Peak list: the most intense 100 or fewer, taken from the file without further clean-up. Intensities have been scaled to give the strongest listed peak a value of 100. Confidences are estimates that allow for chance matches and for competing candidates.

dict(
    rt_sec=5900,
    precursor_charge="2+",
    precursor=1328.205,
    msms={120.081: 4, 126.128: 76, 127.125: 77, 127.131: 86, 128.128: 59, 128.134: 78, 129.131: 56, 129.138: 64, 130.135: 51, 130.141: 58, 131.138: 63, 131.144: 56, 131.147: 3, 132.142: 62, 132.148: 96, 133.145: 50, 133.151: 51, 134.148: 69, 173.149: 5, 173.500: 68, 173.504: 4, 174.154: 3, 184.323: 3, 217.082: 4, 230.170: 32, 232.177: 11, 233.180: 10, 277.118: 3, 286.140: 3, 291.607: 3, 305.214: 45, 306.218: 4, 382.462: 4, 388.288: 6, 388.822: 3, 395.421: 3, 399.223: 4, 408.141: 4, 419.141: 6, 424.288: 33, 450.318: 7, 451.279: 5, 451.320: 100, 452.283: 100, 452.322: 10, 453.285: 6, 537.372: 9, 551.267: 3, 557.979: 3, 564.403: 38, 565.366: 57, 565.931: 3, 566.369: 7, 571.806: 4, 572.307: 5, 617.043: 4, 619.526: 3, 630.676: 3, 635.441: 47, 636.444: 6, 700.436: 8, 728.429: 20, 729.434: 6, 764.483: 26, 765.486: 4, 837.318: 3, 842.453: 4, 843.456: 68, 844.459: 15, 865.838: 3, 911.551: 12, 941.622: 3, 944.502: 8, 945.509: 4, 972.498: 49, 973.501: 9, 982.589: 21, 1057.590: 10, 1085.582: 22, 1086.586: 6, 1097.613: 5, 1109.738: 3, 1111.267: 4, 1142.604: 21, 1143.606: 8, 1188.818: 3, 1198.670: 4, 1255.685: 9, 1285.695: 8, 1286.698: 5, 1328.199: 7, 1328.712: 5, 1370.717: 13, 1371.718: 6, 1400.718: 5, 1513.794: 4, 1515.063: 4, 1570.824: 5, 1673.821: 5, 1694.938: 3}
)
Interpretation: (tmtpro)-FLYDELGLDSTDAFEALK(tmtpro) (0.99)
Formula: C110[13C]14H189N21[15N]4O38
Calculated monoisotopic mass: 2654.3976 Da
Explained intensity: 90%
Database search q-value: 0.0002
Protein's organism: Rattus norvegicus
Measured neutral mass: 2654.395 Da
Order taken from the database: none
Matched peaks:
  120.081 imm(F)
  126.128 reporter ion
  127.125 reporter ion
  127.131 reporter ion
  128.128 reporter ion
  128.134 reporter ion
  129.131 reporter ion
  129.138 reporter ion
  130.135 reporter ion
  130.141 reporter ion
  131.138 reporter ion
  131.144 reporter ion
  131.147 reporter ion
  132.142 reporter ion
  132.148 reporter ion
  133.145 reporter ion
  133.151 reporter ion
  134.148 reporter ion
  217.082 int(TD)
  277.118 int(FE)
  286.140 int(GLD)
  305.214 tag ion
  306.218 tag ion isotope
  399.223 int(LGLD)
  408.141 int(YDE)
  419.141 int(DSTD)
  424.288 a1
  451.320 y1
  452.283 b1
  452.322 y1 isotope
  453.285 b1 isotope
  537.372 a2
  564.403 y2
  565.366 b2
  566.369 b2 isotope
  635.441 y3
  636.444 y3 isotope
  700.436 a3
  728.429 b3
  729.434 b3 isotope
  764.483 y4
  765.486 y4 isotope
  842.453 y13²⁺
  843.456 b4
  844.459 b4 isotope
  911.551 y5
  944.502 a5
  945.509 a5 isotope
  972.498 b5
  973.501 b5 isotope
  982.589 y6
  1057.590 a6
  1085.582 b6
  1086.586 b6 isotope
  1097.613 y7
  1142.604 b7
  1143.606 b7 isotope
  1198.670 y8
  1255.685 b8
  1285.695 y9
  1286.698 y9 isotope
  1328.199 precursor²⁺
  1328.712 precursor²⁺ isotope
  1370.717 b9
  1371.718 b9 isotope
  1400.718 y10
  1513.794 y11
  1570.824 y12
  1673.821 b12

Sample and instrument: Species of origin: Rattus norvegicus. Sample details: material: whole brain. Protease for the digest: trypsin. Setup: Orbitrap Fusion, HCD.